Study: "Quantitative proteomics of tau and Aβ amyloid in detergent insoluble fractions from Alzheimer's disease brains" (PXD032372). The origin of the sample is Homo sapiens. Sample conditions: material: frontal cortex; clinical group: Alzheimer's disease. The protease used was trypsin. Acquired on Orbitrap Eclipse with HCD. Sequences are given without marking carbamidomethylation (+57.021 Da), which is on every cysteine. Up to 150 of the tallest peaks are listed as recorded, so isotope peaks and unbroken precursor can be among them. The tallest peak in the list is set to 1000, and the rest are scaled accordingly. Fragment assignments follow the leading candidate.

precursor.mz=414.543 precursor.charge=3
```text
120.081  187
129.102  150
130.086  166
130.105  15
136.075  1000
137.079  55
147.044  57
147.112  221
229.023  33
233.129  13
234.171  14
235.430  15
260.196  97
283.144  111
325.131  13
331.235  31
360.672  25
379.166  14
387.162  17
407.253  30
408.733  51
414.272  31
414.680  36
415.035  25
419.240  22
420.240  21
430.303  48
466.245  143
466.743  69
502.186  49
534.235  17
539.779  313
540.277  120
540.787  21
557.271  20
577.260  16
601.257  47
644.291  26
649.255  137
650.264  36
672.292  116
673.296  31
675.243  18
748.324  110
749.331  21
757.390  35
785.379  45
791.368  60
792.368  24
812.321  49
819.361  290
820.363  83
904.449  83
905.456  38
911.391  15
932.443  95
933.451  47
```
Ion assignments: [(147.112, "y1 +K"), (260.196, "y2 +L"), (331.235, "y3 +A"), (430.303, "y4 +V"), (408.733, "y7++ +RDD"), (466.245, "y8++ +D"), (539.779, "y9++ +F"), (812.321, "b6"), (911.391, "b7 +V"), (129.102, "y1-H2O"), (130.086, "y1-NH3"), (283.144, "a2"), (387.162, "internal DRD"), (502.186, "internal DRDD"), (534.235, "internal FDRD"), (120.081, "Imm-F"), (136.075, "Imm-Y"), (130.105, "y1-H2O isotope"), (137.079, "Imm-Y isotope"), (466.743, "y8++ isotope"), (540.277, "y9++ isotope")]
Call: YFDRDDVALK (high)
Modified residues: none
Cleavages seen: 7 of 9
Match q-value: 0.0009
Protein: Ferritin heavy chain (FTH1, P02794)
Precursor neutral mass: 1240.607 Da
Residues whose order the peaks leave open: R4-D6